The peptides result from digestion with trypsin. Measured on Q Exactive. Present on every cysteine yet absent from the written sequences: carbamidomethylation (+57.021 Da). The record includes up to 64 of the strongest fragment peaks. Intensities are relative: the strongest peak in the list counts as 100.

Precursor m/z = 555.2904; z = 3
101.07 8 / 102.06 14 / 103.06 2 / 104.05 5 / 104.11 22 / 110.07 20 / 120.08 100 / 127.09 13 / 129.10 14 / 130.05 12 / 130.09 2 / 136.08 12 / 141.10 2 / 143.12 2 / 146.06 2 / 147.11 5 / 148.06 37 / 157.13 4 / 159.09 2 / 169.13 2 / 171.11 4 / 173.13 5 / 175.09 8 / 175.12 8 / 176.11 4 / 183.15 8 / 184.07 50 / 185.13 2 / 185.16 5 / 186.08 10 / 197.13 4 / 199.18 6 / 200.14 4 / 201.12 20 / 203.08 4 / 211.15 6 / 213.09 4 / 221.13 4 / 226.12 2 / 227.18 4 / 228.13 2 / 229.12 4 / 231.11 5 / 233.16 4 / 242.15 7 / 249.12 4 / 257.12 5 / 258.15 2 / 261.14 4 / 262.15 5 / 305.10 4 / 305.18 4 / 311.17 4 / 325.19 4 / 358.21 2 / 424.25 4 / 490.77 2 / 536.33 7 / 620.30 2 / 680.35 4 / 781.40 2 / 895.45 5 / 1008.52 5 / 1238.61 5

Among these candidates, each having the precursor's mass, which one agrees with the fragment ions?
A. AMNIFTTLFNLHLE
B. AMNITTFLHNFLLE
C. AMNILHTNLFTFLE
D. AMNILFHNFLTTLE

C
Matching the b and y ions to the spectrum gives 3 for A, 3 for B, 7 for C and 3 for D.

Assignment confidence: very high, 99%
Fragment annotation: {"102.06": "imm. E", "104.05": "imm. M", "110.07": "imm. H", "120.08": "imm. F", "130.05": "y1-H2O", "148.06": "y1", "175.09": "a2", "203.08": "b2", "261.14": "y2", "620.30": "b11-NH3^2+", "680.35": "b6", "781.40": "b7", "895.45": "b8", "1008.52": "b9"}